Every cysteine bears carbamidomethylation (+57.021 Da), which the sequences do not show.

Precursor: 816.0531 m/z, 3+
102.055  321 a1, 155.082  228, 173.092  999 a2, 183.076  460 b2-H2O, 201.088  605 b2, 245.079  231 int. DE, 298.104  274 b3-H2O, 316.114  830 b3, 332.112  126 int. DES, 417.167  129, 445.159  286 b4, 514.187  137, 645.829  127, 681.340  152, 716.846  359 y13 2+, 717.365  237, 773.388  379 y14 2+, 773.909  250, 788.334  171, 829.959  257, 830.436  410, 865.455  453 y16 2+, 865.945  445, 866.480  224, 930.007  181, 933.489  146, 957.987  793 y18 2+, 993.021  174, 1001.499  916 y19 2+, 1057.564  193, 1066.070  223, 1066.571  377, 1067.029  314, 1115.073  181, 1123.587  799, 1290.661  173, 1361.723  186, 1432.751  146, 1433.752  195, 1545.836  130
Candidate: [Acetyl]-SADESGQALLAAGHYASDEVREK - 0.90
PTMs: acetylation on the N-terminus; Chemical formula: C102H160N30O40; Theoretical neutral mass: 2445.1408 Da; Error: -1.4 ppm; Matched intensity: 53%; Organism: Homo sapiens; Precursor neutral mass: 2445.137 Da

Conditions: This one is from Homo sapiens. Protease for the digest: trypsin. Fragmentation used: HCD.